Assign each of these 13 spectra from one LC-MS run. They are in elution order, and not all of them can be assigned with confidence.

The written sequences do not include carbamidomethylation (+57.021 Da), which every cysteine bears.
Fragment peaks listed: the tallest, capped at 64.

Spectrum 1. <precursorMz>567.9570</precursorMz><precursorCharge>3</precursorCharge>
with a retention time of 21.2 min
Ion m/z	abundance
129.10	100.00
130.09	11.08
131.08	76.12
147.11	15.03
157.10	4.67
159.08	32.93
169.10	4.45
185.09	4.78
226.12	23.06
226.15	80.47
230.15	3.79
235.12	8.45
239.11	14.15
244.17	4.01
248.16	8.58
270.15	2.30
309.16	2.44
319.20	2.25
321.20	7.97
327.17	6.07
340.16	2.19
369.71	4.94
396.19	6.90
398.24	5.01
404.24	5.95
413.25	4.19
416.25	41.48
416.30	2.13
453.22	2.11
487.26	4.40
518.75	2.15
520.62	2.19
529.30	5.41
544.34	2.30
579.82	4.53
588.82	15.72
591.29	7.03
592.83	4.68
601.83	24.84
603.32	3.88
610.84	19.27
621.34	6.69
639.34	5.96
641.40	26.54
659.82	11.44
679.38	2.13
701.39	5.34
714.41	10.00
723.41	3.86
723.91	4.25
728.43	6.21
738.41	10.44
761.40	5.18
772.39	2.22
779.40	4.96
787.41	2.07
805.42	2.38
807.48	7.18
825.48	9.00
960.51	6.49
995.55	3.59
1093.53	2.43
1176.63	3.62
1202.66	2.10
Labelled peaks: 147.11: y1 +K; 248.16: y2 +T; 319.20: y3 +A; 416.25: y4 +P; 544.34: y5 +K; 641.40: y6 +P; 321.20: y6^2; 728.43: y7 +S; 825.48: y8 +P; 413.25: y8^2; 1093.53: y10 +TS(+79.97); 659.82: y12^2 +PQ; 772.39: y14^2 +PK; 159.08: b2 +SA; 129.10: y1-H2O; 130.09: y1-NH3; 230.15: y2-H2O; 398.24: y4-H2O; 807.48: y8-H2O; 404.24: y8-H2O^2; 995.55: y10-H3PO4; 610.84: y12-H3PO4^2; 723.41: y14-H3PO4^2; 779.40: b8-H3PO4; 131.08: a2; 157.10: PS-CO internal; 169.10: AP internal; 185.09: PS internal; 226.12: PQ internal; 226.15: PK internal; 270.15: PAT internal; 309.16: PQT-H2O internal; 327.17: PQT internal
Plausible peptides: {"SAPKPQTS(+79.97)PSPKPATK": "favoured", "SAPKPQT(+79.97)SPSPKPATK": "outside chance"}
Observed mass: 1700.849 Da

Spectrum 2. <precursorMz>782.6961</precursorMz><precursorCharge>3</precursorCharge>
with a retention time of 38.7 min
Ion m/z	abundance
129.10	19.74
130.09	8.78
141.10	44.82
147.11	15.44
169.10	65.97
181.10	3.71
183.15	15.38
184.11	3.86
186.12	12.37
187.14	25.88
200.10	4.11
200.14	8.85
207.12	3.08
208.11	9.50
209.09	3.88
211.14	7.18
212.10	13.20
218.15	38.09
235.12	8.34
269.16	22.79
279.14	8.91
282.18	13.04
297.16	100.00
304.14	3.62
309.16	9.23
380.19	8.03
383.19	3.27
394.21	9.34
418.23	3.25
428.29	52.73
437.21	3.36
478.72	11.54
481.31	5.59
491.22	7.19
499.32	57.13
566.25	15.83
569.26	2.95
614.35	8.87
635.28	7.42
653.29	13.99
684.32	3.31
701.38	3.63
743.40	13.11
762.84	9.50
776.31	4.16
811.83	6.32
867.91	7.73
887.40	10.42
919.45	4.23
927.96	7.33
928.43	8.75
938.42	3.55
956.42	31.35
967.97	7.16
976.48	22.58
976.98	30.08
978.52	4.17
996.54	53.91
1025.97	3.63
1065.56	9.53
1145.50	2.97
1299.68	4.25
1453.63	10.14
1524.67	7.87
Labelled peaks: 147.11: y1 +K; 218.15: y2 +A; 428.29: y4 +PI; 499.32: y5 +A; 614.35: y6 +D; 743.40: y7 +E; 996.54: y10 +PGV; 169.10: b2 +PA; 297.16: b3 +Q; 394.21: b4 +P; 129.10: y1-H2O; 130.09: y1-NH3; 200.14: y2-H2O; 978.52: y10-H2O; 1065.56: y11-H3PO4; 927.96: y19-H3PO4^2; 976.48: y20-H3PO4^2; 279.14: b3-H2O; 141.10: a2; 269.16: a3; 183.15: PI-CO internal; 184.11: PN-CO internal; 200.10: AQ internal; 207.12: PH-CO internal; 211.14: PI internal; 212.10: PN internal; 235.12: PH internal; 282.18: API internal; 309.16: PPN internal; 380.19: PPNA internal; 383.19: PGVE internal; 437.21: QPPN internal; 566.25: PPNAGE internal; 569.26: PGVEDA internal
Plausible peptides: {"PAQPPNAGESPHS(+79.97)PGVEDAPIAK": "probable", "PAQPPNAGES(+79.97)PHSPGVEDAPIAK": "outside chance"}
Cleavages seen: 10 of 22
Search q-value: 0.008
Observed mass: 2345.066 Da
Order not shown by the fragments: P1-A2, P5-S13, P14-V16, P20-I21

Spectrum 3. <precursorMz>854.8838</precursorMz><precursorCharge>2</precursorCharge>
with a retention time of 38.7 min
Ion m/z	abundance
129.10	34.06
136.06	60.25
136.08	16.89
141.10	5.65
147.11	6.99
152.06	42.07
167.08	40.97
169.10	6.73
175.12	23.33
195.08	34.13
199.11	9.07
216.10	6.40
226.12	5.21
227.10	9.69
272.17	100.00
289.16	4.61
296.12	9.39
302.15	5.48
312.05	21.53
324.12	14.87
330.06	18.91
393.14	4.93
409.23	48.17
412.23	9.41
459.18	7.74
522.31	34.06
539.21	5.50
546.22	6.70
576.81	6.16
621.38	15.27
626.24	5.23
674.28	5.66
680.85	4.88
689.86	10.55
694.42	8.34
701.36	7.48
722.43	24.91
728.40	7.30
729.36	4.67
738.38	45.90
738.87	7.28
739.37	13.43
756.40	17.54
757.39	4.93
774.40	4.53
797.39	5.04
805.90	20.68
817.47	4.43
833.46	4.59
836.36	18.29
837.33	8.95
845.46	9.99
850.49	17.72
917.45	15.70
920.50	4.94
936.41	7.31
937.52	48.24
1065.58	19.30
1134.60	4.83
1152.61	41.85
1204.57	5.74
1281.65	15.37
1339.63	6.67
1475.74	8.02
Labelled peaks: 175.12: y1 +R; 272.17: y2 +P; 409.23: y3 +H; 522.31: y4 +L; 621.38: y5 +V; 722.43: y6 +T; 850.49: y7 +Q; 937.52: y8 +S; 1065.58: y9 +Q; 1152.61: y10 +S; 576.81: y10^2; 1281.65: y11 +E; 689.86: y12^2 +P; 833.46: y7-NH3; 920.50: y8-NH3; 1134.60: y10-H2O; 680.85: y12-H2O^2; 459.18: b4-H3PO4; 546.22: b5-H3PO4; 674.28: b6-H3PO4; 1339.63: b12-H3PO4; 805.90: precursor-H3PO4^2; 199.11: PE-CO internal; 216.10: SQ internal; 227.10: PE internal; 136.08: Imm-Y
Plausible peptides: {"YS(+79.97)PESQSQTVLHPR": "secure"}
Cleavages seen: 12 of 13
Observed mass: 1707.753 Da
Order not shown by the fragments: Y1-S2

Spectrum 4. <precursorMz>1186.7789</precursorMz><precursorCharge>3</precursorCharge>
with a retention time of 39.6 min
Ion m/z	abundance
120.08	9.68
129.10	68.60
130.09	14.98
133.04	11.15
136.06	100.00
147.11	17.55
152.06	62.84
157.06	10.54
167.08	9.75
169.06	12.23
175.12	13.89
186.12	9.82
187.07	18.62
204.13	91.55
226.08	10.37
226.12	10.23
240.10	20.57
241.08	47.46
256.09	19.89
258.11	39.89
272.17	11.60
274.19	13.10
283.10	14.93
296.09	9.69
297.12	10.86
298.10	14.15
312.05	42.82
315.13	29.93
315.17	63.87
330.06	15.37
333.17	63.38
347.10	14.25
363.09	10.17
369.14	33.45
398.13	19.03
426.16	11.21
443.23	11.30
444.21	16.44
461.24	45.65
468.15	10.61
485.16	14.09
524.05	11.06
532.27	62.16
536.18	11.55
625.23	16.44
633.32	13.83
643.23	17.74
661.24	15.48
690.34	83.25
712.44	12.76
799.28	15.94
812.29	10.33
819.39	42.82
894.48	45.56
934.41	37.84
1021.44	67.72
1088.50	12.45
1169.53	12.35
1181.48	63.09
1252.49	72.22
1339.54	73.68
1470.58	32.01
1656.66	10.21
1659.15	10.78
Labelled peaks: 147.11: y1 +K; 204.13: y2 +G; 333.17: y3 +E; 461.24: y4 +Q; 532.27: y5 +A; 633.32: y6 +T; 690.34: y7 +G; 819.39: y8 +E; 934.41: y9 +D; 1021.44: y10 +S; 1181.48: y11 +C; 1252.49: y12 +A; 1339.54: y13 +S; 187.07: b2 +EG; 661.24: b8; 129.10: y1-H2O; 130.09: y1-NH3; 186.12: y2-H2O; 315.17: y3-H2O; 443.23: y4-H2O; 444.21: y4-NH3; 169.06: b2-H2O; 226.08: b3-H2O; 283.10: b4-H2O; 398.13: b5-H2O; 485.16: b6-H2O; 643.23: b8-H2O; 240.10: EQ-H2O internal; 258.11: EQ internal; 297.12: EQG-H2O internal; 315.13: EQG internal; 133.04: Imm-C(cam)
Plausible peptides: {"EGGGDSSASS(+79.97)PTEEEQEQGEM(+15.99)SACSDEGTAQEGK as its M+1 isotope": "favoured", "EGGGDSSAS(+79.97)SPTEEEQEQGEM(+15.99)SACSDEGTAQEGK as its M+1 isotope": "outside chance", "EGGGDSSASSPT(+79.97)EEEQEQGEM(+15.99)SACSDEGTAQEGK as its M+1 isotope": "outside chance"}
Observed mass: 3557.315 Da (M+1 peak)

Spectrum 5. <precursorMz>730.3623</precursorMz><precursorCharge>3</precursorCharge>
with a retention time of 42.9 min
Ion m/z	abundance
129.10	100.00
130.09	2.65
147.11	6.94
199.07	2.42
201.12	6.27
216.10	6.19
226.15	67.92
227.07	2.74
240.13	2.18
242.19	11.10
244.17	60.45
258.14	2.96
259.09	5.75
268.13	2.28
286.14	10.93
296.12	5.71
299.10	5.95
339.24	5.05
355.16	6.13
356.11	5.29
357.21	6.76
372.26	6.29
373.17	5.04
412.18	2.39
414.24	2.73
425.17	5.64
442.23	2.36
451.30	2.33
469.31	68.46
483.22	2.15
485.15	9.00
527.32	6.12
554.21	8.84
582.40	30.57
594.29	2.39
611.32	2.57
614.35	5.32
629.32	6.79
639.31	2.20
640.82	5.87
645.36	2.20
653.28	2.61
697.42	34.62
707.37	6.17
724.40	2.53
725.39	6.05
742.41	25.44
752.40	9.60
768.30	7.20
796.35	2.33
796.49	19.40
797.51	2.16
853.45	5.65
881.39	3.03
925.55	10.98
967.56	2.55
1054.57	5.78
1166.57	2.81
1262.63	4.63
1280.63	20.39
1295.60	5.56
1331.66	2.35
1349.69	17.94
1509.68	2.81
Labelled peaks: 147.11: y1 +K; 244.17: y2 +P; 372.26: y3 +K; 469.31: y4 +P; 582.40: y5 +I; 697.42: y6 +D; 796.49: y7 +V; 1054.57: y9 +EE; 242.19: b2 +LK; 357.21: b3 +N(+0.98); 414.24: b4 +G; 527.32: b5 +L; 129.10: y1-H2O; 130.09: y1-NH3; 226.15: y2-H2O; 451.30: y4-H2O; 1349.69: y12-H2O; 724.40: b7-H3PO4; 1166.57: b11-H3PO4; 1295.60: b12-H3PO4; 259.09: EE internal; 286.14: N(+0.98)GL internal; 339.24: IPK internal
Plausible peptides: {"LKN(+0.98)GLS(+79.97)QPSEEEVDIPKPK": "probable"}
Cleavages seen: 12 of 18
Observed mass: 2188.065 Da
Order not shown by the fragments: L1-K2, S6-E10

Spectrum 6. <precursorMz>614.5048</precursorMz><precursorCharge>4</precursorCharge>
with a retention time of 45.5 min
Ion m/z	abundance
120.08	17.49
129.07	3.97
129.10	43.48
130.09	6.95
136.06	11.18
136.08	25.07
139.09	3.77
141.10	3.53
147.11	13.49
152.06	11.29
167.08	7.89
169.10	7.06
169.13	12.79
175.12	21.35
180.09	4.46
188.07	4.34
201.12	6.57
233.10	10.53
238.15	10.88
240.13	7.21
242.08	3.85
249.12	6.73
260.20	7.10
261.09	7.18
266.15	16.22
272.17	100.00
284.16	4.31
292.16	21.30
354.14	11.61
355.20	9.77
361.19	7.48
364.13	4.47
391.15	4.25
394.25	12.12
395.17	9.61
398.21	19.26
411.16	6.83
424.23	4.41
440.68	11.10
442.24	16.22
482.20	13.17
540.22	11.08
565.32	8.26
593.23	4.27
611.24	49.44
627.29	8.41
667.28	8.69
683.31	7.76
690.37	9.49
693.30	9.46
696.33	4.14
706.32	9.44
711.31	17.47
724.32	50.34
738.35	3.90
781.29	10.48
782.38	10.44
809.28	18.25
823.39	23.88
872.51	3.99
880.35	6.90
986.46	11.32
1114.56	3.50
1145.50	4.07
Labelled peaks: 175.12: y1 +R; 272.17: y2 +P; 540.22: y4 +TS(+79.97); 354.14: b3 +TDH; 411.16: b4 +G; 482.20: b5 +A; 611.24: b6 +E; 724.32: b7 +I; 823.39: b8 +V; 986.46: b9 +Y; 1114.56: b10 +K; 442.24: y4-H3PO4; 781.29: y7-H3PO4; 391.15: y7-H3PO4^2; 880.35: y8-H3PO4; 440.68: y8-H3PO4^2; 593.23: b6-H2O; 706.32: b7-H2O; 696.33: a7; 129.07: GA internal; 292.16: YK internal; 364.13: S(+79.97)PV internal; 395.17: HGAE internal; 136.08: Imm-Y
Plausible peptides: {"TDHGAEIVYKS(+79.97)PVVS(+79.97)GDTS(+79.97)PR": "probable", "TDHGAEIVYKS(+79.97)PVVS(+79.97)GDT(+79.97)SPR": "outside chance"}
Cleavages seen: 11 of 20
Observed mass: 2453.990 Da
Order not shown by the fragments: T1-H3, S11-D17, T18-S19

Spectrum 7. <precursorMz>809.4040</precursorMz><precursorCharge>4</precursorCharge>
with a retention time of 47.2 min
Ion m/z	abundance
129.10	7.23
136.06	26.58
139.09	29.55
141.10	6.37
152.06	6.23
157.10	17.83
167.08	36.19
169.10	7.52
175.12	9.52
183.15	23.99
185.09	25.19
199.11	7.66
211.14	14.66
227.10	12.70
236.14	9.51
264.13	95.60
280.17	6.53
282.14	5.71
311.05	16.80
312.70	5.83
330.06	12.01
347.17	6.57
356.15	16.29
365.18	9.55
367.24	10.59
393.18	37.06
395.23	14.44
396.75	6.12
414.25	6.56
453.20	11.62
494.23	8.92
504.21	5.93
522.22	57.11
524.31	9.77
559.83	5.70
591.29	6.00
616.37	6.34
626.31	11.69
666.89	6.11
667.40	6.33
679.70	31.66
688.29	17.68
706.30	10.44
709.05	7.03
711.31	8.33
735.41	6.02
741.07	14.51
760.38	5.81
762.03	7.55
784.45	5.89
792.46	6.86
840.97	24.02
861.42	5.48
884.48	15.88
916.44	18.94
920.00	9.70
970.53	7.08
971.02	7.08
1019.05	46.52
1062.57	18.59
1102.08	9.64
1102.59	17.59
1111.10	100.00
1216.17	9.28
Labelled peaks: 175.12: y1 +R; 312.70: y5^2; 396.75: y7^2 +PA; 524.31: y10^2 +PAS; 559.83: y11^2 +A; 616.37: y12^2 +L; 666.89: y13^2 +T; 735.41: y14^2 +H; 840.97: y16^2 +PN; 884.48: y17^2 +S; 920.00: y18^2 +A; 970.53: y19^2 +T; 1019.05: y20^2 +P; 679.70: y20^3; 1062.57: y21^2 +S; 1111.10: y22^2 +P; 741.07: y22^3; 1216.17: y24^2 +PL; 1102.08: y22-H2O^2; 1102.59: y22-NH3^2; 167.08: b2-H3PO4; 264.13: b3-H3PO4; 393.18: b4-H3PO4; 522.22: b5-H3PO4; 706.30: b7-H3PO4; 916.44: b9-H3PO4; 141.10: AP-CO internal; 157.10: PS-CO internal; 169.10: AP internal; 183.15: PL-CO internal; 185.09: PS internal; 199.11: PT internal; 211.14: PL internal; 227.10: PE internal; 282.14: PSP internal; 356.15: PEE internal; 395.23: PSPL internal; 453.20: PPEE internal; 667.40: y13^2 iso1
Plausible peptides: {"S(+79.97)PPEEPSPLPSPTASPNHTLAPASPAPVRPR": "uncertain", "SPPEEPS(+79.97)PLPSPTASPNHTLAPASPAPVRPR": "uncertain"}
Observed mass: 3233.587 Da

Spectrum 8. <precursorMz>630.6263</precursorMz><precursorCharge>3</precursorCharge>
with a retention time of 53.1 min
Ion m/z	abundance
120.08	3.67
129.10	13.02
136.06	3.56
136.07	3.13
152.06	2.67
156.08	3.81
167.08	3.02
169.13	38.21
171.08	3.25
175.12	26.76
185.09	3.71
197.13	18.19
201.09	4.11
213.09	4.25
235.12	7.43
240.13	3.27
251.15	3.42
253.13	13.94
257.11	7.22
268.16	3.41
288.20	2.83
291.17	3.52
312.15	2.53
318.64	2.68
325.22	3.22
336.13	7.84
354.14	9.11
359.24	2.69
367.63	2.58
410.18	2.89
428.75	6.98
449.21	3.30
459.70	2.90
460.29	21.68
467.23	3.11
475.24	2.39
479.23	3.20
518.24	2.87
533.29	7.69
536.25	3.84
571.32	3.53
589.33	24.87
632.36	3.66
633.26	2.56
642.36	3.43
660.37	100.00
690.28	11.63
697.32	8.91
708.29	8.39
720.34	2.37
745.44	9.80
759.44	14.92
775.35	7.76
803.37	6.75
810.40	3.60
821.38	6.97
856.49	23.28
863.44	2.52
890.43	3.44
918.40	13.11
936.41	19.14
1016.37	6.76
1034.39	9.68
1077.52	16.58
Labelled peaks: 175.12: y1 +R; 288.20: y2 +I; 359.24: y3 +A; 460.29: y4 +T; 589.33: y5 +E; 660.37: y6 +A; 759.44: y7 +V; 856.49: y8 +P; 428.75: y8^2; 571.32: y11^2 +GLD; 354.14: b3 +ESH; 467.23: b4 +L; 1034.39: b9; 642.36: y6-H2O; 336.13: b3-H2O; 449.21: b4-H2O; 536.25: b5-H3PO4; 708.29: b7-H3PO4; 821.38: b8-H3PO4; 936.41: b9-H3PO4; 1016.37: b9-H2O; 169.13: PV-CO internal; 185.09: DP-CO internal; 197.13: PV internal; 201.09: AE internal; 213.09: DP internal; 251.15: HL internal; 268.16: PVA internal; 312.15: DPV internal
Plausible peptides: {"ESHLS(+79.97)N(+0.98)GLDPVAETAIR": "probable"}
Cleavages seen: 11 of 16
Observed mass: 1888.857 Da
Order not shown by the fragments: E1-H3, S5-N6, G7-D9

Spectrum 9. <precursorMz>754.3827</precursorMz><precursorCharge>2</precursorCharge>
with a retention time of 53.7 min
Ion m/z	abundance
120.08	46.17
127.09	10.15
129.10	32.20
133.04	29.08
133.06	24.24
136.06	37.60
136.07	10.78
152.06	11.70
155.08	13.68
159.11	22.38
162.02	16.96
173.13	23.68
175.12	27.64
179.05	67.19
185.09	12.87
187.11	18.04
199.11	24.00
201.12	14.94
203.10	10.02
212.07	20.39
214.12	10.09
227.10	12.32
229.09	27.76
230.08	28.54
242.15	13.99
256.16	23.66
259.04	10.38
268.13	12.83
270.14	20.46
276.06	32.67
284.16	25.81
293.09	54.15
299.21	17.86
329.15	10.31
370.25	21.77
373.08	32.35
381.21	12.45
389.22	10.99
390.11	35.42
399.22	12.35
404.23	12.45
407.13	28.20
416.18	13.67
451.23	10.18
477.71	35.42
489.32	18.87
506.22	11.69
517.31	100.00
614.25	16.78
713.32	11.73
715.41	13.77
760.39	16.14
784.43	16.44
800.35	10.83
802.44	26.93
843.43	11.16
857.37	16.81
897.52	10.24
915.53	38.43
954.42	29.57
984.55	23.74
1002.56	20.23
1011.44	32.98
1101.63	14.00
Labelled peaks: 179.05: y1 +C; 293.09: y2 +N; 407.13: y3 +N; 299.21: b3 +KGI; 370.25: b4 +A; 517.31: b5 +F; 715.41: b7 +PT; 802.44: b8 +S; 915.53: b9 +I; 1002.56: b10 +S; 1101.63: b11 +V; 276.06: y2-NH3; 390.11: y3-NH3; 784.43: b8-H2O; 897.52: b9-H2O; 984.55: b10-H2O; 489.32: a5; 242.15: GIA internal; 389.22: GIAF internal; 399.22: PTSI internal; 120.08: Imm-F; 133.04: Imm-C(cam)
Plausible peptides: {"KGIAFPTSISVNNC": "secure"}
Cleavages seen: 10 of 13
Observed mass: 1506.751 Da
Cleavage: one end was not made by the enzyme
Order not shown by the fragments: K1-I3, P6-T7

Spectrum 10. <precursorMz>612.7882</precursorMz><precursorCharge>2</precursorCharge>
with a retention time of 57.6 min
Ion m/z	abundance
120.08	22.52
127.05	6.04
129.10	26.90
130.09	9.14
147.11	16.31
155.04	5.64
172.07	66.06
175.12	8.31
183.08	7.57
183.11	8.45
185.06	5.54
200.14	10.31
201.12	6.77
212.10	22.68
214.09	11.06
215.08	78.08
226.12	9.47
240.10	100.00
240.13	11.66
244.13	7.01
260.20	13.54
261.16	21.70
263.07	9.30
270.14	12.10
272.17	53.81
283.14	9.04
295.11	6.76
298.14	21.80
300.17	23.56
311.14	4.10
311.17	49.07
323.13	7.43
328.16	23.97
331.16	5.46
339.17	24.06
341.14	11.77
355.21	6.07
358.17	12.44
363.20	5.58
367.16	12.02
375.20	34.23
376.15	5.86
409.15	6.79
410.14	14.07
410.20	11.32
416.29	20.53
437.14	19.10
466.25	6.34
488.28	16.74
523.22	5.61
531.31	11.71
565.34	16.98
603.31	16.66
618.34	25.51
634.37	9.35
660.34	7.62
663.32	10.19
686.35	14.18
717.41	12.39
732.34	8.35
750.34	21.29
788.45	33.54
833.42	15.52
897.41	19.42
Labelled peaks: 147.11: y1 +K; 261.16: y2 +N; 375.20: y3 +N; 488.28: y4 +I; 603.31: y5 +D; 750.34: y6 +M(+15.99); 897.41: y7 +F; 215.08: b2 +(+43.01)-GN; 328.16: b3 +L; 129.10: y1-H2O; 130.09: y1-NH3; 244.13: y2-NH3; 358.17: y3-NH3; 686.35: y6-CH4SO; 367.16: y6-NH3^2; 833.42: y7-CH4SO; 311.14: b3-NH3; 300.17: a3; 376.15: M(+15.99)DI internal; 410.14: FM(+15.99)D internal; 523.22: LFM(+15.99)D internal; 120.08: Imm-F
Plausible peptides: {"(+43.01)-GNLFM(+15.99)DINNK": "favoured"}
Observed mass: 1223.562 Da

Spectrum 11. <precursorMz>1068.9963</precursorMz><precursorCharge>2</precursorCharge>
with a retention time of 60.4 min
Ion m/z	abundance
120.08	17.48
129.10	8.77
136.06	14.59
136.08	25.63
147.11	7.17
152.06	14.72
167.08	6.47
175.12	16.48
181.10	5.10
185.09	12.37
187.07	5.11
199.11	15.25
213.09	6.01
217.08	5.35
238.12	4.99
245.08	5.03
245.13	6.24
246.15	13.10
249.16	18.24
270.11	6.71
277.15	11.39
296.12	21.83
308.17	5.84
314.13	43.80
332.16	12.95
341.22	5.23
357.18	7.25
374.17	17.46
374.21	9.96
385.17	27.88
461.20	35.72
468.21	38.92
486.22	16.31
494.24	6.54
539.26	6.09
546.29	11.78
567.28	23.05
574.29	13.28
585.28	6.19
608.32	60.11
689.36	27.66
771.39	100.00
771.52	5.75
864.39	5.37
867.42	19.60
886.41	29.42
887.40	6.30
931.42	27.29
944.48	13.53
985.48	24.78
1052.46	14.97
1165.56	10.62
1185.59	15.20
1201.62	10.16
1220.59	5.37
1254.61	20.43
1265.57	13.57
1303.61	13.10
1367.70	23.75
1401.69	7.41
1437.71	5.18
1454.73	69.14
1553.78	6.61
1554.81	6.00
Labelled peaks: 175.12: y1 +R; 246.15: y2 +A; 374.21: y3 +Q; 608.32: y5 +PH; 771.39: y6 +Y; 886.41: y7 +D; 985.48: y8 +V; 1185.59: y10 +SL; 199.11: b2 +PT; 314.13: b3 +D; 385.17: b4 +A; 486.22: b5 +T; 585.28: b6 +V; 494.24: y4-NH3; 1254.61: y11-H3PO4; 1367.70: y12-H3PO4; 1454.73: y13-H3PO4; 181.10: b2-H2O; 296.12: b3-H2O; 468.21: b5-H2O; 567.28: b6-H2O; 357.18: a4; 187.07: DA internal; 217.08: TD internal; 136.08: Imm-Y
Plausible peptides: {"PTDATVSLS(+79.97)SLVDYPHQAR": "probable"}
Cleavages seen: 13 of 18
Observed mass: 2135.978 Da
Order not shown by the fragments: P1-T2, S7-S9, S10-L11, P15-H16

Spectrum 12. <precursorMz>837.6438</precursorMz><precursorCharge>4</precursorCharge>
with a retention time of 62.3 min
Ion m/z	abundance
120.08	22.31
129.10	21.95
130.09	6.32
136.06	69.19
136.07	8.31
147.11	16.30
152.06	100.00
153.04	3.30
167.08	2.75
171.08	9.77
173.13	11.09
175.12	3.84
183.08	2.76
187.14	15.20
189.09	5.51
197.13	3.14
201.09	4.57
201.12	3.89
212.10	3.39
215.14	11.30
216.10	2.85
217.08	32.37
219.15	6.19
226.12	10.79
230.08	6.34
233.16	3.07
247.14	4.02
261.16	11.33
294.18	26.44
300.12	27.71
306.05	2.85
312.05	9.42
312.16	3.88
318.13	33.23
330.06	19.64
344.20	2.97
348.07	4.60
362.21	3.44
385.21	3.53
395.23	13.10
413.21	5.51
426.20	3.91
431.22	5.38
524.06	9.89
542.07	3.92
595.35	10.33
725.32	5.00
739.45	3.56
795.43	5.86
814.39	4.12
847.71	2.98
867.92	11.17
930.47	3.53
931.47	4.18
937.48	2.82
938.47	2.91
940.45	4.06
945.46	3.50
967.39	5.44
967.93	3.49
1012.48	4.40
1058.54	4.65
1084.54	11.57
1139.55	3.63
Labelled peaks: 147.11: y1 +K; 294.18: y2 +F; 395.23: y3 +T; 595.35: y5 +SI; 795.43: y7 +AE; 867.92: y15^2; 217.08: b2 +TD; 318.13: b3 +T; 431.22: b4 +L; 129.10: y1-H2O; 130.09: y1-NH3; 300.12: b3-H2O; 413.21: b4-H2O; 189.09: a2; 344.20: TLF-H2O internal; 362.21: TLF internal; 120.08: Imm-F
Plausible peptides: {"TDTLFVLPSRDDAT(+79.97)PVRDEPMDAESITFK as its M+1 isotope": "uncertain", "TDTLFVLPS(+79.97)RDDATPVRDEPMDAESITFK as its M+1 isotope": "outside chance"}
Observed mass: 3346.546 Da (M+1 peak)

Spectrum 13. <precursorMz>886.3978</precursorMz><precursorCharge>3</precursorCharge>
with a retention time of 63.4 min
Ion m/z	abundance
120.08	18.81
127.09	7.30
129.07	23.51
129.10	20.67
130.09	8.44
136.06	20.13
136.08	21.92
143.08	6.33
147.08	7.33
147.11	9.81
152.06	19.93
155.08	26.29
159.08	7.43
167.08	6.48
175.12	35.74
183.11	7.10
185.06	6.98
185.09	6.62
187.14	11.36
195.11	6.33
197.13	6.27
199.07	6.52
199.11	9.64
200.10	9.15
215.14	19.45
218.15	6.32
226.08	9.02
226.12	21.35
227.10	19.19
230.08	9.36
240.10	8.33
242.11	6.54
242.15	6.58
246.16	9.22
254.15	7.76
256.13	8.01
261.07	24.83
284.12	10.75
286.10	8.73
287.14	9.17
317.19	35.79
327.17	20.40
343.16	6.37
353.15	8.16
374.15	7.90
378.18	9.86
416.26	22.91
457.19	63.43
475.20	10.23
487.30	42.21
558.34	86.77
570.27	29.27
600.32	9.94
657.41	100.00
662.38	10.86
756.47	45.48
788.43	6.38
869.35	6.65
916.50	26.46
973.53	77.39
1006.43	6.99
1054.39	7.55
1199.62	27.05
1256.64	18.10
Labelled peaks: 175.12: y1 +R; 246.16: y2 +A; 317.19: y3 +A; 416.26: y4 +V; 487.30: y5 +A; 558.34: y6 +A; 657.41: y7 +V; 756.47: y8 +V; 916.50: y9 +C; 973.53: y10 +G; 1199.62: y12 +PE; 600.32: y12^2; 1256.64: y13 +G; 129.07: b2 +GA; 200.10: b3 +A; 287.14: b4 +S; 1006.43: b11; 127.09: GP-CO internal; 143.08: AA internal; 155.08: GP internal; 159.08: AS internal; 187.14: TL-CO internal; 197.13: TL-H2O internal; 199.11: PE-CO internal; 215.14: TL internal; 227.10: PE internal; 242.15: VAA internal; 284.12: GPE internal
Plausible peptides: {"GAASSTDSLDTLS(+79.97)N(+0.98)GPEGCVVAAVAAR": "probable"}
Cleavages seen: 16 of 26
Observed mass: 2656.172 Da
Order not shown by the fragments: G1-A2, S5-T11, L12-N14, P16-E17

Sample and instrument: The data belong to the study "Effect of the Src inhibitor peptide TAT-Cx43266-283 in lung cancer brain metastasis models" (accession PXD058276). The sample comes from Mus musculus. The study tests whether the Src inhibitor peptide TAT-Cx43266-283 acts against lung cancer brain metastasis, using cancer stem cells from the murine LLC lung cancer line in vitro and as intracranial implants in immunocompetent mice. Phosphoproteomics of cells or brain tumour tissue was used to find signalling pathways changed by the peptide. Enzyme: trypsin. Tandem mass spectra were obtained on Q Exactive.